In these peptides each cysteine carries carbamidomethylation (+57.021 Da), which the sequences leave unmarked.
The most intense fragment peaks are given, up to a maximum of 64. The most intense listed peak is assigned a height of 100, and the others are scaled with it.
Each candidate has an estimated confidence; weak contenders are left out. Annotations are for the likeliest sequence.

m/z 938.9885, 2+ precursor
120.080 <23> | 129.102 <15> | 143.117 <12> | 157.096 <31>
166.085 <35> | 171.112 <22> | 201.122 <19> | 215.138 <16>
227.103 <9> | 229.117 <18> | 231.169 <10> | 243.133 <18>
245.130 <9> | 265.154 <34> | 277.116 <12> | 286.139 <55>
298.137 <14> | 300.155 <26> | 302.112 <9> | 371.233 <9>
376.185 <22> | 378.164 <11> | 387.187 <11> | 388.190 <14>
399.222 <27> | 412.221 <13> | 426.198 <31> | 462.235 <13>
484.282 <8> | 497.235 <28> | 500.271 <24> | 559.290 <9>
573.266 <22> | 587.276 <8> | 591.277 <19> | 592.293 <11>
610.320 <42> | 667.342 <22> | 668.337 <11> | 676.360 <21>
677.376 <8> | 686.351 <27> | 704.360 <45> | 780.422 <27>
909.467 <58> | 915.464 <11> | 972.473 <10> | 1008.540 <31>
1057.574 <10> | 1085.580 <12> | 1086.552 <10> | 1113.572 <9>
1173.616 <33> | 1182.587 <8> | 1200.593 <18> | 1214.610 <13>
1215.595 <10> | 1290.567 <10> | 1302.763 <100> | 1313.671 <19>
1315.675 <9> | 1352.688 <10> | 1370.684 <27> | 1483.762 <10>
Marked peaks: 286.14: b(3), 704.36: b(7), 610.32: int PEAQAL, 166.09: y(1), 265.15: y(2), 1173.62: y(11), 157.10: b(2), 426.20: int PEAQ, 497.24: int PEAQA, 1370.68: b(14), 399.22: b(4), 686.35: b(7)-H2O, 300.16: int GLE, 500.27: b(5), 120.08: imm(F), 376.19: y(3)-H2O, 676.36: a(7), 1313.67: b(13), 1200.59: b(12), 129.10: a(2), 298.14: int PEA, 1352.69: b(14)-H2O, 1483.76: b(15), 677.38: y(6), 1182.59: b(12)-H2O
Leading candidate: GVEITGFPEAQALGLEVF (99%)
PTMs: none; Theoretical neutral mass: 1875.9618 Da; Precursor error: +0.3 ppm; Share of listed intensity explained: 49%; Backbone bonds with an ion: 11 of 17; Protein match: Trifunctional purine biosynthetic protein adenosine-3 (GART, P22102); Precursor neutral mass: 1875.962 Da; Termini: one end was not made by the enzyme

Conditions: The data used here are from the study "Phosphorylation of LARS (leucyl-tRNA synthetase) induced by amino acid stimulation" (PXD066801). Organism of origin: Homo sapiens. The sample: strain: HEK293T; material: cells; genotype: overexpression of FLAG-tagged LARS; extract: anti-FLAG affinity purification, in-gel digest of LARS band. Proteins were subjected to digestion with trypsin. The mass spectrometer used for acquisition was Orbitrap Eclipse.